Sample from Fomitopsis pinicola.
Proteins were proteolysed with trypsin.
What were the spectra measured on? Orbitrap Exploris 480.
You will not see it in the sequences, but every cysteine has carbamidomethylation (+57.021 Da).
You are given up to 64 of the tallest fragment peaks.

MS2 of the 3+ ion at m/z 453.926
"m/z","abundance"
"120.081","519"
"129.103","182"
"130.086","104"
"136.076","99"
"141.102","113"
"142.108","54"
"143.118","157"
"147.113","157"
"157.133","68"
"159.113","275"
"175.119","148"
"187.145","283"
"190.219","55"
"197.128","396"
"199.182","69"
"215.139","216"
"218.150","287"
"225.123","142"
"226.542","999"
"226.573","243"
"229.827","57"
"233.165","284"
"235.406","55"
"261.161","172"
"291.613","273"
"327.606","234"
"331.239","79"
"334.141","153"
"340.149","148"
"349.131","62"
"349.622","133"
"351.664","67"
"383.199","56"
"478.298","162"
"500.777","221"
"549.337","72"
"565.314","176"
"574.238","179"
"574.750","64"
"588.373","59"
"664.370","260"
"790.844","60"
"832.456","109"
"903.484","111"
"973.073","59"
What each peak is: 175.119 is y1+, 832.456 is y7+, 903.484 is y8+, 500.777 is y9++, 261.161 is b2+, 233.165 is a2+, 120.081 is imm F
Match: FLVPADELTAKR 99%
Elemental formula: C62H102N16O18
Monoisotopic mass: 1358.7558 Da
Share of listed intensity explained: 20%
Bonds covered: 5 of 11
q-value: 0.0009
Source protein: Cytochrome P450 (FOMPIDRAFT_1112479, S8EKV0)
Precursor neutral mass: 1358.756 Da
Order taken from the database: F1-L2, D6-K11